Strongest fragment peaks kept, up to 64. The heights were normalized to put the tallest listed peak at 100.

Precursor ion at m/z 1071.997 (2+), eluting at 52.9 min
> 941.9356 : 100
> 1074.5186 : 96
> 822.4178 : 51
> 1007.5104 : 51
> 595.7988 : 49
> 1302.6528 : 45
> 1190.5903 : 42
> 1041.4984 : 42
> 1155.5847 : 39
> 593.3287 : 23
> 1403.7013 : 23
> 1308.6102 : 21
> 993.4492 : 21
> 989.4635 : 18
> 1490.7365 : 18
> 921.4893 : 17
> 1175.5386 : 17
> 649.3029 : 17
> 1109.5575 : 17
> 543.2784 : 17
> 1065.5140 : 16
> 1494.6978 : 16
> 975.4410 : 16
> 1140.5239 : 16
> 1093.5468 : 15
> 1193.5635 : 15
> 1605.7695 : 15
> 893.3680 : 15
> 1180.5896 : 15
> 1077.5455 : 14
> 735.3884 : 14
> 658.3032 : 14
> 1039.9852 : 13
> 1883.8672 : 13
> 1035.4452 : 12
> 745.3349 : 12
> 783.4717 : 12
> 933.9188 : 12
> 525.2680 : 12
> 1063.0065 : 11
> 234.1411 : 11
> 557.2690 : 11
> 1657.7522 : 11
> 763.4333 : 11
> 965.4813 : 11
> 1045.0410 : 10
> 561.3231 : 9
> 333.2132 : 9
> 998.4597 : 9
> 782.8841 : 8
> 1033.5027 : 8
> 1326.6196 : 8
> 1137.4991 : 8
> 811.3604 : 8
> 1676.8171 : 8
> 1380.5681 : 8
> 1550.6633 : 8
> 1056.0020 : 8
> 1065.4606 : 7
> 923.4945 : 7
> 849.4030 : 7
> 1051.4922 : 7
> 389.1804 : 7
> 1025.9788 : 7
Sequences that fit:
* M[Oxidation]LPQYDEAATDEGIFLDAK (confidence 0.90)
Mods: oxidation on M1
Measured neutral mass: 2141.979 Da
Matched peaks: internal PQY 389.1804; y5 593.3287; b5 649.3029; y7 763.4333; b7 893.3680; y17++ 941.9356; y18-H2O++ 989.4635; y9 1007.5104; b9 1035.4452; parent-H2O++ 1063.0065; b12 1380.5681; y14 1494.6978; b14 1550.6633; y15 1657.7522

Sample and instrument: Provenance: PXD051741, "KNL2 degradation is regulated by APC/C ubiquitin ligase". The sample was prepared from Arabidopsis thaliana. Sample details: extract: IgG bead affinity purification, in-gel tryptic digest. The digesting enzyme was trypsin. Run on maXis.